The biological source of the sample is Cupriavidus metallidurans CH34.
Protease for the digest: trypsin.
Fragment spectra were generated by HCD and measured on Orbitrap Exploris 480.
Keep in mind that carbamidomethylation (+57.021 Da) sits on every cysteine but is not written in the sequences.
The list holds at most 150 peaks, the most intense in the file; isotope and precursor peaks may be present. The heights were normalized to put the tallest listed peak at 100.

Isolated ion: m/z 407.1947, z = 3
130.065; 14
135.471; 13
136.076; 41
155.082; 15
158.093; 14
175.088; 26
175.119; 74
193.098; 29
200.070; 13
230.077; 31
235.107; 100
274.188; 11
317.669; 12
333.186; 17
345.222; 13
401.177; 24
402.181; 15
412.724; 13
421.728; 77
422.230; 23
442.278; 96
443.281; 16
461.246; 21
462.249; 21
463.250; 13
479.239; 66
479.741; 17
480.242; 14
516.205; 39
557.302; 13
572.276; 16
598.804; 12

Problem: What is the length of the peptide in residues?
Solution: 10 amino acid residues.

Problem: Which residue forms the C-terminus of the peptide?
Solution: Arginine, written R.

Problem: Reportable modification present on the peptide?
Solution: No, there is none to report.

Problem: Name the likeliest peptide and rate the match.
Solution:
- DFDERDPAVR, probability 0.99

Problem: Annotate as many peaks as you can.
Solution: 158.093 [y1-NH3+], 175.119 [y1+], 235.107 [a2+], 274.188 [y2+], 345.222 [y3+], 401.177 [int. DER], 412.724 [y7-H2O++], 421.728 [y7++], 422.230 [y7++ isotope], 442.278 [y4+], 443.281 [y4+ isotope], 479.239 [y8++], 479.741 [y8++ isotope], 480.242 [y8++ 2nd isotope], 516.205 [int. DERD], 557.302 [y5+]

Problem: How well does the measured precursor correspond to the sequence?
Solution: m/z (calc) = 407.1949; error = -0.5 ppm.

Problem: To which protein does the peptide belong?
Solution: Phosphoenolpyruvate synthase (pps, Q1LNE0), residues 727 to 736.